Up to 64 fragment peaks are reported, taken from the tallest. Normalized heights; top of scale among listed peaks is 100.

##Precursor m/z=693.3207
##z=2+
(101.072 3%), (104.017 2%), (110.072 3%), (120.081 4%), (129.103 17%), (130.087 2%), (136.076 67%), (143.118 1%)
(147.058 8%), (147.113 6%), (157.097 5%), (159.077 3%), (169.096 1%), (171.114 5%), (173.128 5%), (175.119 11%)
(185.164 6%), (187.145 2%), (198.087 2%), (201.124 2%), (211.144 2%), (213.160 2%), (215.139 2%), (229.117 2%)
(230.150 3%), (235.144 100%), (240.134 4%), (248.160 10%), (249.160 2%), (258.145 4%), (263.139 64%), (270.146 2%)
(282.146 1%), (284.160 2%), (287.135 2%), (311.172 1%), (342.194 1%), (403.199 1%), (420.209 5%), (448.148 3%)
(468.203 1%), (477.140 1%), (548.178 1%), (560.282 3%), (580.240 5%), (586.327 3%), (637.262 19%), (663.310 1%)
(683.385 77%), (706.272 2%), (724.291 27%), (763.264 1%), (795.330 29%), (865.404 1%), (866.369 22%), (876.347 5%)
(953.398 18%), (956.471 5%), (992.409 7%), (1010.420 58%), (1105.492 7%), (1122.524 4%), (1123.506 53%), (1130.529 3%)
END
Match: YVIGSAASGC[+57.0215]GDTK
Chance of being right: 75%
Runners-up: nothing close
Measured neutral mass: 1384.627 Da
Peak annotations: y1 = 147.113 | y2 = 248.160 | y4 = 420.209 | y5 = 580.240 | y6 = 637.262 | y7 = 724.291 | y8 = 795.330 | y9 = 866.369 | y10 = 953.398 | y11 = 1010.420 | y12 = 1123.506 | b2 = 263.139 | y1-H2O = 129.103 | y1-NH3 = 130.087 | y2-H2O = 230.150 | y10-H2O++ = 468.203 | y11-H2O = 992.409 | y12-H2O = 1105.492 | a2 = 235.144 | internal-IG-CO = 143.118 | internal-SA = 159.077 | internal-IG = 171.114 | internal-VI-CO = 185.164 | internal-VI = 213.160 | internal-IGS-H2O = 240.134 | internal-IGS = 258.145 | internal-GSAA = 287.135 | immonium Y = 136.076

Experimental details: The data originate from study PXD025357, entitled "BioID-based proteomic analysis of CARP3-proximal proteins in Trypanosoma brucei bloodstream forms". Derived from Trypanosoma brucei. Sample conditions: material: cells; time: bloodstream form. enzyme=trypsin. The data come from Q Exactive. Peaks come from MaxQuant's processed lists, in which most multiply charged fragments are given as 1+.